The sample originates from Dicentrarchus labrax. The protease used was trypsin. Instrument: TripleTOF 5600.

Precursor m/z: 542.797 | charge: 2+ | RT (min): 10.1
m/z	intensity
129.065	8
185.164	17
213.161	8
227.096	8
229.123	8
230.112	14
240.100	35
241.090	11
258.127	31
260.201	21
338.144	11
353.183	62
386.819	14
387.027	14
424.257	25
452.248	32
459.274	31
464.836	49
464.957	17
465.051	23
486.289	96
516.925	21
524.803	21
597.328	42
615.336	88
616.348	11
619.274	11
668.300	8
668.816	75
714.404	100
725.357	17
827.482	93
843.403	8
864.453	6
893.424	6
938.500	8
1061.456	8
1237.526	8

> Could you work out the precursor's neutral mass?
1083.579 Da, which is the difference m/z − 1.00728 multiplied by 2.

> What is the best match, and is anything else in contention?
EQLVEPEIK
P(correct): 99%

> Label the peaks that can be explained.
y(2) at 260.20, y(4) at 486.29, y(5) at 615.34, y(6) at 714.40, y(7) at 827.48, b(8) at 938.50, y(5)-18 at 597.33, b(2)-18 at 240.10, b(3)-18 at 353.18, b(4)-18 at 452.25, a(2) at 230.11, internal LV-28 at 185.16, internal LV at 213.16

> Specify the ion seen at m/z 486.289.
Assignment for m/z 486.289: y(4), i.e. the last 4 residues (PEIK), charge 1+.

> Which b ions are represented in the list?
b8.

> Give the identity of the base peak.
Peak at m/z 714.404, assigned y(6): the last 6 residues (VEPEIK), charge 1+.

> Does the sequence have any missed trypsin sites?
Missed sites: 0.